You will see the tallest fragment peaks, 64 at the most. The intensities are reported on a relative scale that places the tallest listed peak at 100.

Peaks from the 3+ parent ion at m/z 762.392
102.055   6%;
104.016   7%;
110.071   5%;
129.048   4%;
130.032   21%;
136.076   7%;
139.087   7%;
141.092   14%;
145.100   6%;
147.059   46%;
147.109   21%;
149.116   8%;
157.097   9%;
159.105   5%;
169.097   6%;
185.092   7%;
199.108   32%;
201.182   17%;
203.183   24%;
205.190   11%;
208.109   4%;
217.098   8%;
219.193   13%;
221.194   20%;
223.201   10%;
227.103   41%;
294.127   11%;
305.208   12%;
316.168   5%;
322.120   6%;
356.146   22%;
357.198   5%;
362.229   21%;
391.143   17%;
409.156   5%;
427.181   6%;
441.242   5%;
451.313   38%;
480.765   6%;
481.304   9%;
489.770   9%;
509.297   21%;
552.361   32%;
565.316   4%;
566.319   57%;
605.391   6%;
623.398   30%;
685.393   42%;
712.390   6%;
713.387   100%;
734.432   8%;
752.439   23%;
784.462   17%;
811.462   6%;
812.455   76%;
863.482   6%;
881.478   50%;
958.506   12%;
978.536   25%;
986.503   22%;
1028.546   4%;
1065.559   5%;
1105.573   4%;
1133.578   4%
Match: (itraq8)-GFGFVC(pam)FSSPEEATK(itraq8)
Probability correct: 90%
Other possibilities: none in contention
Chemical formula: C90[13C]14H157N23[15N]2O30S; Theoretical neutral mass: 2284.1659 Da; Explained intensity: 69%; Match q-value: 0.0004; Stretches of unproven order: none
Peak identities: b4 (713.387); b5 (812.455); b3 (566.319); y5 (881.478); a4 (685.393); PE internal (227.103); y1 (451.313); y2 (552.361); PE-CO internal (199.108); y3 (623.398); y6 (978.536); y4 (752.439); b6 (986.503); b1 (362.229); b2 (509.297); a5 (784.462); a6 (958.506); cleaved tag (305.208); C(pam)F-CO internal (294.127); y6^2+ (489.770); a2 (481.304); SP-CO internal (157.097); y4-H2O (734.432); SP internal (185.092); PEEA internal (427.181); imm E (102.055); C(pam)F internal (322.120); y3-H2O (605.391); y6-H2O^2+ (480.765); y5^2+ (441.242); y7 (1065.559); a7 (1105.573); b7 (1133.578)

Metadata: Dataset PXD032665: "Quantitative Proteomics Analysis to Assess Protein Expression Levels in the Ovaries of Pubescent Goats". The biological material was derived from Capra hircus. The sample: strain: Anhui white goat; material: ovary; itraq mix: prepubertal and pubertal ovaries. Proteolytic enzyme: trypsin. Mass spectrometer: Q Exactive HF.